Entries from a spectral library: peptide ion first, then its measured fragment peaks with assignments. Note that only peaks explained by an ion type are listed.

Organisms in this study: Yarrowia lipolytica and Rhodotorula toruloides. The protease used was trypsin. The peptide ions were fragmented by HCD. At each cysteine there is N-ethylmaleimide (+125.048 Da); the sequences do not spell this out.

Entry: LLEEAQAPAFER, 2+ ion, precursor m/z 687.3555
120.0799 107 imm. F
175.1187 94 y1
199.1792 566 a2
227.1740 369 b2
330.1293 97 EEA internal
356.2157 171 b3
372.1774 122 LEE internal
485.2566 95 b4
619.3189 999 y5
666.3411 140 b6-H2O
690.3560 674 y6
801.3846 99 y7-NH3
818.4131 697 y7
889.4506 593 y8
1018.4939 505 y9
1147.5369 723 y10
Match probability: 0.99

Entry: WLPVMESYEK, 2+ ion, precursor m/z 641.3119
129.1019 29 y1-H2O
147.1114 26 y1
159.0908 43 imm. W
169.1320 130 PV-CO internal
197.1272 96 PV internal
272.1744 539 a2
300.1692 111 b2
328.1660 22 PVM internal
457.2104 22 PVME internal
491.7298 472 y8(2+)
526.2466 75 y4
544.2413 34 PVMES internal
548.2726 23 y9(2+)
655.2869 50 y5
786.3314 270 y6
885.3999 119 y7
982.4517 999 y8
Match probability: 0.99